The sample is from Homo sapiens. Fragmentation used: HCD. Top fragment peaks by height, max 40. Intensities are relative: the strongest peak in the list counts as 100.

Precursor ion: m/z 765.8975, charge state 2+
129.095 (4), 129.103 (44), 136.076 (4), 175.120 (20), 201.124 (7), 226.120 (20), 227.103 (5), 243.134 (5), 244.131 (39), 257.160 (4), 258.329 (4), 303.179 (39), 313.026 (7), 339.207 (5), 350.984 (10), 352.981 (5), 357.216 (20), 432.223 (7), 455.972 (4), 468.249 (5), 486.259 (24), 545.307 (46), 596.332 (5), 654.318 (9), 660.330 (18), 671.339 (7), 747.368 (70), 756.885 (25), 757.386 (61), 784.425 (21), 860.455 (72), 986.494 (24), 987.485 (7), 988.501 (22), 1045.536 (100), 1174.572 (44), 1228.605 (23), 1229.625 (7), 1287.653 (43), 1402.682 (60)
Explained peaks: 175.120 y1, 303.179 y2, 432.223 y3, 545.307 y4, 660.330 y5, 747.368 y6, 860.455 y7, 988.501 y8, 1045.536 y9, 1174.572 y10, 1287.653 y11, 1402.682 y12, 244.131 b2, 357.216 b3, 486.259 b4, 671.339 b6, 784.425 b7, 986.494 b9, 1228.605 b11, 226.120 b2-18, 227.103 b2-17, 339.207 b3-18, 468.249 b4-18, 654.318 b6-17, 756.885 precursor-18^2, 757.386 precursor-17^2, 201.124 LS internal, 243.134 LE internal
Match: KDLEGQLSDLEQR
Chance of being right: 99%
Calculated monoisotopic mass: 1529.7686 Da
Error: +7.8 ppm
Taxon: Homo sapiens